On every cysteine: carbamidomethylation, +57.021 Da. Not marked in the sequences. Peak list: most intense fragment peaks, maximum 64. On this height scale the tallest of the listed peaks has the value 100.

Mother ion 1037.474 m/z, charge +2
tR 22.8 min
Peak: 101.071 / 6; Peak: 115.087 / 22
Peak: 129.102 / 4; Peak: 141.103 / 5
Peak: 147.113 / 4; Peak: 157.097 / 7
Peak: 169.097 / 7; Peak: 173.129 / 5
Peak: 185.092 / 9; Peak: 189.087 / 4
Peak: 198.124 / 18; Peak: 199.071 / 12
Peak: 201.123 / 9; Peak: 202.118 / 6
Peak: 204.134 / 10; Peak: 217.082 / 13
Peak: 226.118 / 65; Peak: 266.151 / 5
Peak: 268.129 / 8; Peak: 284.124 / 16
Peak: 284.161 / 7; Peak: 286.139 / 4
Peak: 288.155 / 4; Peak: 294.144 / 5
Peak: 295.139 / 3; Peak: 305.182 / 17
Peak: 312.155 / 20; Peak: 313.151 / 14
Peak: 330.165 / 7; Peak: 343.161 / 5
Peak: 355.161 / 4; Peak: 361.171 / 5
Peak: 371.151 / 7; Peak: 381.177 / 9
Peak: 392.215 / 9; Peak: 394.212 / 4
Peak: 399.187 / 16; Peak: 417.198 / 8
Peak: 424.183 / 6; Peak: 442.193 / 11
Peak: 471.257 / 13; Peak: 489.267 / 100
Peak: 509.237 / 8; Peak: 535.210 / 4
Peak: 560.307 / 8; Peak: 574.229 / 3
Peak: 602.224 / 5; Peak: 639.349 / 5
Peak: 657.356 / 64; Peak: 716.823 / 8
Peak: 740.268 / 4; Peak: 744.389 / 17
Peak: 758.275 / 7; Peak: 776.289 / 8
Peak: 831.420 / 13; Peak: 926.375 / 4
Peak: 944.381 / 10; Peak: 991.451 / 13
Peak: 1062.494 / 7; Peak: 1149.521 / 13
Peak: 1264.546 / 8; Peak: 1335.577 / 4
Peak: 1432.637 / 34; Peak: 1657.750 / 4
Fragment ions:
147.113  y1 +K
204.134  y2 +G
305.182  y3 +T
392.215  y4 +S
489.267  y5 +P
560.307  y6 +A
657.356  y7 +P
744.389  y8 +S
831.420  y9 +S
991.451  y10 +C
1062.494  y11 +A
1149.521  y12 +S
1264.546  y13 +D
1335.577  y14 +A
1432.637  y15 +P
716.823  y15^2
1657.750  y17 +PQ
217.082  b2 +ES
330.165  b3 +I
417.198  b4 +S
129.102  y1-H2O
288.155  y3-NH3
471.257  y5-H2O
639.349  y7-H2O
199.071  b2-H2O
312.155  b3-H2O
399.187  b4-H2O
189.087  a2
141.103  int. PA-CO
157.097  int. SP-CO
169.097  int. PA
173.129  int. SI-CO
185.092  int. SP
198.124  int. PQ-CO
201.123  int. SI
226.118  int. PQ
266.151  int. PAP
268.129  int. PST-H2O
284.124  int. PAD
286.139  int. PST
295.139  int. SPQ-H2O
313.151  int. SPQ
343.161  int. SSPA
442.193  int. PADSA
509.237  int. PQPAD
602.224  int. PADSAC
101.071  immonium Q
Call: ESISPQPADSACSSPAPSTGK
P(correct): 0.99
Elemental formula: C84H136N24O35S; Monoisotopic mass: 2072.9321 Da; Observed mass: 2072.933 Da

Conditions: Sample details: run type: standard. Peptides were fragmented with HCD. Origin: chemical peptide synthesis.